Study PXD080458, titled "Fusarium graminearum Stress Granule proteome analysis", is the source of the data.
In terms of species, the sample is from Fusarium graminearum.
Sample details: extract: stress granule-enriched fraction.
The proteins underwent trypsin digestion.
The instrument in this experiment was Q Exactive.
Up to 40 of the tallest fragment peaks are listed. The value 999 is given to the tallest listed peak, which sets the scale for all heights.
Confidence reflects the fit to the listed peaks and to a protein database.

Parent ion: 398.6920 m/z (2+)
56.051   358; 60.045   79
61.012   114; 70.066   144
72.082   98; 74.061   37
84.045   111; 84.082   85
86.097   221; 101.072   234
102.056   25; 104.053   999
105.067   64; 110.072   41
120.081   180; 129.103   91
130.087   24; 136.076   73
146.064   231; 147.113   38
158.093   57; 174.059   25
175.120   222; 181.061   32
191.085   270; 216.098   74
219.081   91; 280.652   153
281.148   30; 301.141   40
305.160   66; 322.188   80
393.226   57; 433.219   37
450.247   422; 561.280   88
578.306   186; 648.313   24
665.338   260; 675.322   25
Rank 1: MSQGAFR - high
Modified residues: none | Chemical formula: C33H53N11O10S | Precursor error: -0.4 ppm | Share of listed intensity explained: 64% | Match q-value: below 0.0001 | From protein: Uncharacterized protein (FUG_LOCUS562587, A0A4U9EYE1) | Protein positions: 347-353 | Precursor neutral mass: 795.369 Da | Order taken from the database: none
Annotated peaks: y1 = 175.120; y2 = 322.188; y3 = 393.226; y4 = 450.247; y5 = 578.306; y6 = 665.338; b2 = 219.081; y1-17 = 158.093; y2-17 = 305.160; y4-17 = 433.219; y5-17 = 561.280; y6-17 = 648.313; a2 = 191.085; internal SQ = 216.098; imm. S = 60.045; imm. Q-17 = 84.045; imm. Q = 101.072; imm. M = 104.053; imm. F = 120.081